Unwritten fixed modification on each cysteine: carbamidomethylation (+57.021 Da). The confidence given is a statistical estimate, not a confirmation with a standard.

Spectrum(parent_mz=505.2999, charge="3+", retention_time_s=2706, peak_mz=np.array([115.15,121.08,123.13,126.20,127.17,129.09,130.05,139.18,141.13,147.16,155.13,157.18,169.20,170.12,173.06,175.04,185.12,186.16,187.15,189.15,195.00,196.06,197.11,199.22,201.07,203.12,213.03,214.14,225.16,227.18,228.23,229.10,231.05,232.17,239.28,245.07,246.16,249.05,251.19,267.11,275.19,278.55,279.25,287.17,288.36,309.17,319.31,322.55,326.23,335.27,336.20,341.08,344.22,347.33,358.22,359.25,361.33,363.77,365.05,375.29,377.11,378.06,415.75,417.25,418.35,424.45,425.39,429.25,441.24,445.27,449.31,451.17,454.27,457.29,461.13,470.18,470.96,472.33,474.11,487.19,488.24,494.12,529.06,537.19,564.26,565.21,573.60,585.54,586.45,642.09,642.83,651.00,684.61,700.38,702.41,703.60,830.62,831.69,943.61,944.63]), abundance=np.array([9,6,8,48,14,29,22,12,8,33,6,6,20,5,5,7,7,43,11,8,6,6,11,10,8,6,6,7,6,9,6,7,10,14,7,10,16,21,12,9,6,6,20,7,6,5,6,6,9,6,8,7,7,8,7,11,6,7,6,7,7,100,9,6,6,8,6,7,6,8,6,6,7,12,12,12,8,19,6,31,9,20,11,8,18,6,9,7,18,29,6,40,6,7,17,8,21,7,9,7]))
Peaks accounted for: y1 +K 147.16; y2 +V 246.16; y3 +I 359.25; y4 +L 472.33; y6 +ET 702.41; y7 +K 830.62; y7^2 415.75; y8 +I 943.61; y9^2 +I 529.06; y10^2 +D 586.45; y11^2 +E 651.00; y12^2 +V 700.38; b2 +NV 214.14; y1-H2O 129.09; y2-NH3 229.10; b2-NH3 197.11; a2 186.16; y6 iso1 703.60; y7 iso1 831.69
Best hit: NVEDIIKETLIVK
Chance of being right: 0.99
Other contenders: nothing close
Modified residues: none
Calculated mass: 1512.8763 Da
Precursor mass error: +1.0 ppm
Matched intensity: 27%
Cleavages seen: 11 of 12
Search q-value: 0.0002
Protein: Sulfate adenylyltransferase subunit 2 (cysD, P57499)
Protein positions: 264-276
Measured neutral mass: 1512.878 Da
Order not fixed by the main ion series: E8-T9

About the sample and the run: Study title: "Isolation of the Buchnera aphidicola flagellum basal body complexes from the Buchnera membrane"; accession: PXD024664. Sample origin: Buchnera aphidicola str. APS (Acyrthosiphon pisum). Sample conditions: strain: APS (symbiont of Acyrthosiphon pisum); material: Buchnera cells isolated from pea aphids; host: Acyrthosiphon pisum line LSR1, 4th instar. The digesting enzyme was trypsin. The experiment used Orbitrap Fusion as its mass spectrometer. Fragment masses are of low resolution, good to about 0.5 m/z.